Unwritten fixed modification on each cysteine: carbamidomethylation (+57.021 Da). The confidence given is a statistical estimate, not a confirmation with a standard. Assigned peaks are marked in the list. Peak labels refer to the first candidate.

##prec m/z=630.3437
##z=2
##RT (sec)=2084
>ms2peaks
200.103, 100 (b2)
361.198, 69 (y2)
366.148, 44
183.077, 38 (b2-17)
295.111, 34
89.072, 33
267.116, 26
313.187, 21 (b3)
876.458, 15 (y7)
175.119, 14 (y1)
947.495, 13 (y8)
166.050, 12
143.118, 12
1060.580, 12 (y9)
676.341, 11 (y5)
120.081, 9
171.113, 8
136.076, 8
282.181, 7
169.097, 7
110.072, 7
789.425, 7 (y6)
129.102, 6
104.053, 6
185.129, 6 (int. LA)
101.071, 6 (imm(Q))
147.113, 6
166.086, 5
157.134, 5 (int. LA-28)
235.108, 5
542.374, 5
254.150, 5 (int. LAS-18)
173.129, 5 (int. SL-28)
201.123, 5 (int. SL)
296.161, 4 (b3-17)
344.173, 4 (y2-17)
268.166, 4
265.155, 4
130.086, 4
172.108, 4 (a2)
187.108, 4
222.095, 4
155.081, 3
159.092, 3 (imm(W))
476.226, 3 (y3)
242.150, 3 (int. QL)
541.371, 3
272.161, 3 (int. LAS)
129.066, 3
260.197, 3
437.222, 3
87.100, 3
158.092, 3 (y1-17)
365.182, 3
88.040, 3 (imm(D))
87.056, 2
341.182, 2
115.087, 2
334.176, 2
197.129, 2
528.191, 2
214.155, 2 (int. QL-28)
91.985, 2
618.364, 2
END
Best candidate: AQLASLSLDWR [99%]
Molecular formula: C56H90N16O17
Calculated mass: 1258.6670 Da

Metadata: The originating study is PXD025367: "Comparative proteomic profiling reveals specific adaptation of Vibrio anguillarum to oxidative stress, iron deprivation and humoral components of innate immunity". Derived from Vibrio anguillarum. For digestion, trypsin was used. Instrument = Q Exactive; fragmentation = HCD.